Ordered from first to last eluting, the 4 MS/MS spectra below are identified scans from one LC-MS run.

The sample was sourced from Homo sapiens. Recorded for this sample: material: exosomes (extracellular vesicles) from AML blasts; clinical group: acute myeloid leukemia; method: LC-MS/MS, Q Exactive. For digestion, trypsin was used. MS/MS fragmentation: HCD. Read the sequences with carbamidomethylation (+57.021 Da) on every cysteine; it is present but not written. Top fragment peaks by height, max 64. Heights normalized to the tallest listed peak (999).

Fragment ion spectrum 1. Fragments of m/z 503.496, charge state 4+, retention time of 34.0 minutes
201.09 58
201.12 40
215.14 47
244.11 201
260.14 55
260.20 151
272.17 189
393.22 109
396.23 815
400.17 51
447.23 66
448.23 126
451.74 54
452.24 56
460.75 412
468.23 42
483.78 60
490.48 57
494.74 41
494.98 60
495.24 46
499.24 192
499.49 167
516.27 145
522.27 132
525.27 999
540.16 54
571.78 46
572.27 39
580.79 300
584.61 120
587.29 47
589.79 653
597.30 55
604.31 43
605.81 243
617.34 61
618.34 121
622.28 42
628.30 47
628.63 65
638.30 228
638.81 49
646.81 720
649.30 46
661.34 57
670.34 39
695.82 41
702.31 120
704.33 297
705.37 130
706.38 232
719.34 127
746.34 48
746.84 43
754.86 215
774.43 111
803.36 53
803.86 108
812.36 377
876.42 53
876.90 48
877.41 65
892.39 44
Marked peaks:
- internal EA, 201.09
- b2, 260.14
- y3, 393.22
- y6++, 396.23
- y7-H2O++, 451.74
- y7-NH3++, 452.24
- y7++, 460.75
- p-NH3++++, 499.24
- p-NH3++++ iso1, 499.49
- y8-H2O++, 516.27
- y4, 522.27
- y8++, 525.27
- y9-H2O++, 580.79
- y14+++, 584.61
- b5-NH3, 587.29
- y9++, 589.79
- b5, 604.31
- y10-NH3++, 638.30
- y10++, 646.81
- y5-NH3, 661.34
- y11-NH3++, 695.82
- b6-NH3, 702.31
- y11++, 704.33
- b6, 719.34
- y12-NH3++, 746.34
- y12++, 754.86
- y6-NH3, 774.43
- y13-H2O++, 803.36
- y13-NH3++, 803.86
- y13++, 812.36
- y14++, 876.42
Top hit: KMKDTDNEEEIREAFR (confident, 99%)
Molecular formula: C83H135N25O31S | Theoretical neutral mass: 2009.9477 Da | Order not fixed by the main ion series: K1-M2, I11-R12, A14-R16

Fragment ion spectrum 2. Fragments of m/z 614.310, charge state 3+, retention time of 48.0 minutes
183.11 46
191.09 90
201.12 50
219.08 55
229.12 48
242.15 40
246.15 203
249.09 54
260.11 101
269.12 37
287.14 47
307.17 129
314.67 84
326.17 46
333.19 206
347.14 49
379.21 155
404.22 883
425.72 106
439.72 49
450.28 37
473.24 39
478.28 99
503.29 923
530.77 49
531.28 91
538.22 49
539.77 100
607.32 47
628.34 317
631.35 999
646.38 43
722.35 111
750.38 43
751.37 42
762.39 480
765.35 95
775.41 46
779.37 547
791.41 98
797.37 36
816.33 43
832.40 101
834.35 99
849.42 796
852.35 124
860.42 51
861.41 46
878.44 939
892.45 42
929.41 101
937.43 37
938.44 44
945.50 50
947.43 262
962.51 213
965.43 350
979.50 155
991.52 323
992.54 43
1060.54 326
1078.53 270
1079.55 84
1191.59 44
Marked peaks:
- internal LS-H2O, 183.11
- internal SM-CO, 191.09
- internal LS, 201.12
- internal SM, 219.08
- internal VE, 229.12
- b2, 242.15
- internal MQ, 260.11
- y6-H2O++, 307.17
- y3, 333.19
- internal SMQ, 347.14
- b3, 379.21
- y4, 404.22
- b8++, 439.72
- a4, 450.28
- y9-NH3++, 473.24
- b4, 478.28
- y5, 503.29
- b10-H2O++, 530.77
- b10++, 539.77
- b5, 607.32
- y6, 631.35
- b6, 722.35
- a7, 751.37
- y7, 762.39
- b7, 779.37
- y8-NH3, 832.40
- y8, 849.42
- b8-H2O, 860.42
- b8-NH3, 861.41
- b8, 878.44
- y9, 962.51
- b9, 991.52
- b10-H2O, 1060.54
- b11-H2O, 1191.59
Top hit: LQHVEDGVLSMQVASAR picked at isotope +1 (fairly confident, 90%)
Molecular formula: C77H130N24O26S | Theoretical neutral mass: 1838.9309 Da | Order not fixed by the main ion series: L1-Q2, S15-R17

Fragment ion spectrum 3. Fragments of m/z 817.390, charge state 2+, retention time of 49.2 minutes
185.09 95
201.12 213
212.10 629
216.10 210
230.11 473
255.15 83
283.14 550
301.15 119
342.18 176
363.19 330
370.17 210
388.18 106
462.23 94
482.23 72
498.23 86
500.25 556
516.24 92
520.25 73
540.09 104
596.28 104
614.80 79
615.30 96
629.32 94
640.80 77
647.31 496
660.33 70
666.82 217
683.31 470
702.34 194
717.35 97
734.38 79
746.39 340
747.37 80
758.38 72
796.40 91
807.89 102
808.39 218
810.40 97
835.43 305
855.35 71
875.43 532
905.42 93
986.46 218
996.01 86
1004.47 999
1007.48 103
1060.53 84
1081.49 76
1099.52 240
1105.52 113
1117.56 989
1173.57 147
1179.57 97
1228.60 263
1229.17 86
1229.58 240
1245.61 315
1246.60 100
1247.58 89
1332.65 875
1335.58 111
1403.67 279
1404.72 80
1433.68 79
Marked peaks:
- b3-H2O, 212.10
- internal SQ, 216.10
- b3, 230.11
- b4-H2O, 283.14
- b4, 301.15
- y3, 363.19
- b5-H2O, 370.17
- b5, 388.18
- y4-H2O, 482.23
- b6-H2O, 498.23
- y4, 500.25
- b6, 516.24
- y10-NH3++, 614.80
- y10-NH3++ iso1, 615.30
- b7, 629.32
- y5, 647.31
- y11++, 666.82
- y12++, 702.34
- y6, 746.39
- b8, 758.38
- p-H2O++, 807.89
- p-NH3++, 808.39
- y7, 875.43
- b10, 986.46
- y8, 1004.47
- y9-H2O, 1099.52
- y9, 1117.56
- y10-NH3, 1228.60
- y10, 1245.61
- y11, 1332.65
- y12, 1403.67
Top hit: GATASQLEEVFHSEK picked at isotope +1 (fairly confident, 90%)
Molecular formula: C70H109N19O26 | Theoretical neutral mass: 1631.7791 Da | Order not fixed by the main ion series: G1-T3, S13-K15

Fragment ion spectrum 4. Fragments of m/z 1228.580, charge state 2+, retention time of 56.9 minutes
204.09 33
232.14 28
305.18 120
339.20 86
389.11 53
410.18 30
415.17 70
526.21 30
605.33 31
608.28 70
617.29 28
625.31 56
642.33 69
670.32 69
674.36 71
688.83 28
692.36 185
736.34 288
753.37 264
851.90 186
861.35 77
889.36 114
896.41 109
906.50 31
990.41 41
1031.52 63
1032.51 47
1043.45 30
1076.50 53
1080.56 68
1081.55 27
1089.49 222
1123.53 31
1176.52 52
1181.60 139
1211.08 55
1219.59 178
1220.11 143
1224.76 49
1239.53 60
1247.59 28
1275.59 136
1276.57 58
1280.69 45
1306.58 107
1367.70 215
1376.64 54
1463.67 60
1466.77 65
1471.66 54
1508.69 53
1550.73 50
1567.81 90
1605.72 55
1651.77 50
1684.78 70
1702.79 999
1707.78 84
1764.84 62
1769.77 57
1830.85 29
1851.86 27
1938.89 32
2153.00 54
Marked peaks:
- y2, 232.14
- internal PLQ, 339.20
- b4, 415.17
- b6-NH3, 608.28
- b6, 625.31
- y6, 670.32
- b7-NH3, 736.34
- b7, 753.37
- y16++, 851.90
- y8, 896.41
- y12, 1306.58
- y14, 1508.69
- y15, 1605.72
- y16-H2O, 1684.78
- y16, 1702.79
- y17, 1830.85
Top hit: WGGNPLQPPTTPSPEPEPEPDGR picked at isotope +1 (fairly confident, 90%)
Molecular formula: C108H159N29O37 | Theoretical neutral mass: 2454.1452 Da | Order not fixed by the main ion series: W1-N4, P5-L6, P12-E15, P16-E17, P18-D21, G22-R23